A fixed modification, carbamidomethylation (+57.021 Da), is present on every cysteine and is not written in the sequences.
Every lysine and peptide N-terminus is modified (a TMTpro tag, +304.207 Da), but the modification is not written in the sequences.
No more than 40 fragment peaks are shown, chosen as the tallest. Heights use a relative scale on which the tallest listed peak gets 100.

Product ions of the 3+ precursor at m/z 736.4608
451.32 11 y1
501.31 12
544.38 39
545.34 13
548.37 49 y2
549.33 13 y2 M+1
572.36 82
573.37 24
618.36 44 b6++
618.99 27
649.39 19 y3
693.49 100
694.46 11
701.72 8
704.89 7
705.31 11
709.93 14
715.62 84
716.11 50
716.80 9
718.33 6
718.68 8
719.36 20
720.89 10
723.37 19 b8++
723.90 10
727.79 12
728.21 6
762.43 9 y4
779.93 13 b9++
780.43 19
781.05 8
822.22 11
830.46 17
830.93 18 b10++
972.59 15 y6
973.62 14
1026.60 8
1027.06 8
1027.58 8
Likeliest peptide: KANANQPLLTPK
Match probability: 0.90
PTMs: only the fixed ones
Elemental formula: C81[13C]21H174N20[15N]6O26
Calculated mass: 2206.3619 Da
Error: -0.6 ppm
Intensity explained: 24%
Bonds covered: 5 of 11
Protein match: E3 ubiquitin-protein ligase Jade-2 (JADE2, Q9NQC1)
Protein positions: 436-447
Taxon: Homo sapiens
Order not fixed by the main ion series: K1-Q6, P7-L8

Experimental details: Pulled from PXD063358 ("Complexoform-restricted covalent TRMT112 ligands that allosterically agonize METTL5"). Organism(s): Homo sapiens. Sample conditions: strain: Ramos; material: cells; extract: streptavidin enrichment of probe-labelled proteins (protein-directed ABPP); method: TMT multiplex, MS3, Orbitrap; multiplexed conditions: DMSO or competitors FWG-1A, FWG-1B, FWG-2A, FWG-2B (50 µM, 3 h) followed by alkyne probes FWG-3A, FWG-3B, FWG-4A, FWG-4B (10 µM, 1 h); fraction: 10. Cleaved with trypsin. Fragmentation = CID. The fragment scans are low resolution (about ±0.5 m/z).